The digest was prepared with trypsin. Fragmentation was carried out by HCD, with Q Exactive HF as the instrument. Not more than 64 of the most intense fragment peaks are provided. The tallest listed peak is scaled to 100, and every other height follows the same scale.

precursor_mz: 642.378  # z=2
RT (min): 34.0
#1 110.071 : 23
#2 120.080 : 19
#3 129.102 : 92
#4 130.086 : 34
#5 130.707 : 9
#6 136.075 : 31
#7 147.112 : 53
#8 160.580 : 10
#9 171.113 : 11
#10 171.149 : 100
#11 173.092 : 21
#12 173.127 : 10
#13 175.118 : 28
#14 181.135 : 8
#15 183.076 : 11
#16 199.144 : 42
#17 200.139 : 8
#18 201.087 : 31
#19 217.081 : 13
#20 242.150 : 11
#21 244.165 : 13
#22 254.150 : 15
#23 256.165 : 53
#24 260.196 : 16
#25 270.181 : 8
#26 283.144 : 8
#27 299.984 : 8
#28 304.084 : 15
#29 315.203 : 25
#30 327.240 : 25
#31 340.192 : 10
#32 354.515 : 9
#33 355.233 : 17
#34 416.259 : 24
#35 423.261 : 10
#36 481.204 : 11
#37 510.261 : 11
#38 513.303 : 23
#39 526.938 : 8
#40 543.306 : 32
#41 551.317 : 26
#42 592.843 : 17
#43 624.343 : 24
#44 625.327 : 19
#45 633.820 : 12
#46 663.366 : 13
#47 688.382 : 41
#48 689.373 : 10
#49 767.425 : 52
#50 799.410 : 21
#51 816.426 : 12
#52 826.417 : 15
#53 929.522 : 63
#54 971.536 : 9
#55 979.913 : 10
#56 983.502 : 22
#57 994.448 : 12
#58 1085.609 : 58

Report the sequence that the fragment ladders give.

The precursor sits at m/z 642.378 with charge 2+, so the neutral mass is 1282.741 Da.

Series: y; read from: C-terminus; start: water plus a proton (19.018):
y1 147.112: +128.094 = K
y2 260.196: +113.084 = L/I
y3 423.261: +163.065 = Y
y(n) 551.317: +128.056 = possibly Q, or A + G (order not shown)
y(n) 688.382: +137.065 = H
y(n) 929.522: +241.140 = possibly L/I + Q (order not shown)
y(n) 1085.609: +156.087 = possibly R, or G + V (order not shown)
Final y -> MH+: 198.14 = tentatively V + V

b series, read from the N-terminus, beginning at a proton (1.007):
b2 199.144: +198.137 = tentatively V + V
b3 256.165: +57.021 = G
b4 355.233: +99.068 = V

These singly charged ions give only part of the sequence: (198.137 Da)GV(241.140 Da)H(128.056 Da)YLK. Mass does not tell L from I, so L stands for either.

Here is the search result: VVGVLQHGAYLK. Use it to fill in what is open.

198.137 = VV (calculated 198.137)
241.140 = LQ (calculated 241.143)
128.056 = GA (calculated 128.059)
Total: 1282.740 Da calculated, 1282.741 Da from the precursor.

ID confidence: 99%
Annotation:
- y1, 147.112
- y2, 260.196
- y3, 423.261
- y5, 551.317
- y6, 688.382
- y8, 929.522
- y10, 1085.609
- y10^2, 543.306
- y11^2, 592.843
- b2, 199.144
- b3, 256.165
- b4, 355.233
- y1-H2O, 129.102
- y1-NH3, 130.086
- y7-NH3, 799.410
- b2-H2O, 181.135
- a2, 171.149
- a4, 327.240
- LQ internal, 242.150
- GVL internal, 270.181
- imm H, 110.071
- imm Y, 136.075